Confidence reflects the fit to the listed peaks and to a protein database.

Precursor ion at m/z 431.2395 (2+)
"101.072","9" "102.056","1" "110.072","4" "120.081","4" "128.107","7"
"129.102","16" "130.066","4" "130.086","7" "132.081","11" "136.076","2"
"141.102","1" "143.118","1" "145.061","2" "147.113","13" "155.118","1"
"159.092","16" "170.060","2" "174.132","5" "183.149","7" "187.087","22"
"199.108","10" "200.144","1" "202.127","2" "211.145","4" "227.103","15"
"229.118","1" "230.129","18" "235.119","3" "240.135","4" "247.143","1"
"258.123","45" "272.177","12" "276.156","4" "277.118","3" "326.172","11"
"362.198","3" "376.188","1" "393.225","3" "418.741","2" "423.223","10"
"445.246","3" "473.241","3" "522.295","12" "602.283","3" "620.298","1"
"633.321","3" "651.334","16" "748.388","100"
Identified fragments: immonium E 102.056, immonium F 120.081, y1-H2O 129.102, y1-NH3 130.086, y1 147.113, a2 183.149, int. PE-CO 199.108, b2 211.145, int. PE 227.103, int. EV 229.118, int. VF 247.143, y2 276.156, int. FE 277.118, y5 2+ 326.172, int. EVF 376.188, y3 423.223, int. PEVF 473.241, y4 522.295, int. PEVFE 602.283, y5-H2O 633.321, y5 651.334, y6 748.388
Sequence: LPEVFEK
Estimated probability: 0.99
Modifications: none | Chemical formula: C41H64N8O12 | Calculated monoisotopic mass: 860.4644 Da | Error: +0.1 ppm | Cleavages seen: 6 of 6 | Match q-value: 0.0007 | Source protein: Phosphopentomutase (drm, P46353) | Protein positions: 311-317 | Neutral mass: 860.464 Da

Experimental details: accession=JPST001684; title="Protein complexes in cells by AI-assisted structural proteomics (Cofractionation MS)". Sample species: Bacillus subtilis subsp. subtilis str. 168. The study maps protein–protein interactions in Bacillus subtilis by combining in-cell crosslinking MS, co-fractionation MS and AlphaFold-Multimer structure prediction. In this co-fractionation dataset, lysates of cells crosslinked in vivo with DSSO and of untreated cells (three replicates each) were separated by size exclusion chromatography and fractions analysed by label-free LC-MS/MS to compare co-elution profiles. The sample: strain: 168. The peptides result from digestion with trypsin. The mass spectrometer was Q Exactive.